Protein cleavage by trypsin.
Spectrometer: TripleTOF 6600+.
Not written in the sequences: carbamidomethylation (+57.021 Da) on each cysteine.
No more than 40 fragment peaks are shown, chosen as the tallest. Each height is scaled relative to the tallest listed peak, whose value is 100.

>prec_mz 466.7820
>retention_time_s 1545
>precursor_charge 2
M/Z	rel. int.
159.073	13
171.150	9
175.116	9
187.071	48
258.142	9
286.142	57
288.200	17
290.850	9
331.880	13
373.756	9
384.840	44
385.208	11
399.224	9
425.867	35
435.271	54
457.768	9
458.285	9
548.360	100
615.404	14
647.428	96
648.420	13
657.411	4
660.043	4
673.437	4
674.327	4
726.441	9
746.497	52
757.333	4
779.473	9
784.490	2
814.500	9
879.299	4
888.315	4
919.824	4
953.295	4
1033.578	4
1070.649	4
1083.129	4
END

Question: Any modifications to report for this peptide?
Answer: No modifications to list.

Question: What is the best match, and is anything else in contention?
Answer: {"GEVVLFLR": "almost certain, 99%"}

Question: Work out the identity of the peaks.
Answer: 175.116 (y1+), 288.200 (y2+), 435.271 (y3+), 548.360 (y4+), 647.428 (y5+), 746.497 (y6+), 373.756 (y6++), 187.071 (b2+), 286.142 (b3+), 385.208 (b4+), 258.142 (a3+), 457.768 (p-H2O++)